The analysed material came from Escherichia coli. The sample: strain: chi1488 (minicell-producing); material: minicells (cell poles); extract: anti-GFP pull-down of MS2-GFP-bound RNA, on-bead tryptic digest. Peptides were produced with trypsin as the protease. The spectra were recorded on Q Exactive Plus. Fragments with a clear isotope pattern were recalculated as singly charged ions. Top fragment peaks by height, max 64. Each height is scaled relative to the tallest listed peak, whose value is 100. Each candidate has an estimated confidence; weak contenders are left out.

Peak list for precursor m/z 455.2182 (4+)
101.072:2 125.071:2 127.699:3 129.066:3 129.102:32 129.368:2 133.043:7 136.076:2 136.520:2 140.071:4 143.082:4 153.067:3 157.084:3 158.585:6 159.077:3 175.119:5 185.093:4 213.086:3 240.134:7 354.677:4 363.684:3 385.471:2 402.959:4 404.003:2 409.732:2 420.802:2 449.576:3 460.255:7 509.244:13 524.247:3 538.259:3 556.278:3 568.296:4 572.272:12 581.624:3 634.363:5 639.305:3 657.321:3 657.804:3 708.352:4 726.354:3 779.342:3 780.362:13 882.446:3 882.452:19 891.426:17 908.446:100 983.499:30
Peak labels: 101.072 (Imm-Q), 129.102 (y1-H2O), 133.043 (Imm-C(cam)), 213.086 (b2-H2O), 354.677 (y5-H2O^2), 363.684 (y5^2), 556.278 (b5-H2O), 572.272 (y9^2), 657.321 (b6-H2O), 657.804 (y11-NH3^2), 708.352 (y5-H2O), 726.354 (y5), 882.452 (y7), 983.499 (y8)
Match: ETQKSTC(+57.02)TGVEM(+15.99)FRK (fairly high, 90%)
Modifications: carbamidomethylation on C7 and oxidation on M12
Monoisotopic mass: 1816.8448 Da
Explained intensity: 34%
Bond coverage: 4 of 14